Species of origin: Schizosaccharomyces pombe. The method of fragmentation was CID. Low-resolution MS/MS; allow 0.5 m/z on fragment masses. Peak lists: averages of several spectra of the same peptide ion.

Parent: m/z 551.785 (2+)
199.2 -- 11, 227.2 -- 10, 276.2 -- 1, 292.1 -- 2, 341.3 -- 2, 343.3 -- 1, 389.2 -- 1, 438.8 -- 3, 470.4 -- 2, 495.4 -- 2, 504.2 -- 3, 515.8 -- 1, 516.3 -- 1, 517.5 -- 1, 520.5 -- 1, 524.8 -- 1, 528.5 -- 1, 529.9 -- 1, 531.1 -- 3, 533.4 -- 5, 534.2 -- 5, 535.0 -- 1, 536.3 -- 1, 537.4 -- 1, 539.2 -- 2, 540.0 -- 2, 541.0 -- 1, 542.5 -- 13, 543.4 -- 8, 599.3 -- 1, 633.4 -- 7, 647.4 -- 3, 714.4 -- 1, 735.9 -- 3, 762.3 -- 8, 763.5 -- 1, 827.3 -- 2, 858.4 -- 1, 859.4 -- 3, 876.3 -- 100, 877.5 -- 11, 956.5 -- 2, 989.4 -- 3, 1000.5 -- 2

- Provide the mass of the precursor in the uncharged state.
  1101.555 Da, obtained as 2 × (m/z − 1.00728).

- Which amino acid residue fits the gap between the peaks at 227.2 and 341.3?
  The two peaks differ by 114.1; this matches asparagine (N), residue mass 114.0.

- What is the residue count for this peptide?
  9 residues.

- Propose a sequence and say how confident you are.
  1. IINEEDLEK | 0.99

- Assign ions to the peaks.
  199.2	a2
227.2	b2
341.3	b3
438.8	y7²⁺
495.4	y8²⁺
504.2	y4
542.5	parent-H2O²⁺
633.4	y5
762.3	y6
859.4	y7-NH3
876.3	y7
956.5	b8
989.4	y8

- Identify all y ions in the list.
  y4, y5, y6, y7 and y8.

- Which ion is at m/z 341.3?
  Ion: b3. m/z: 341.3. Corresponds to the first 3 residues (IIN), charge 1+.

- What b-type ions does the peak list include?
  b2, b3 and b8.

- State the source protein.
  Flavohemoprotein (SPAC869.02c, Q9URY5), residues 375 to 383.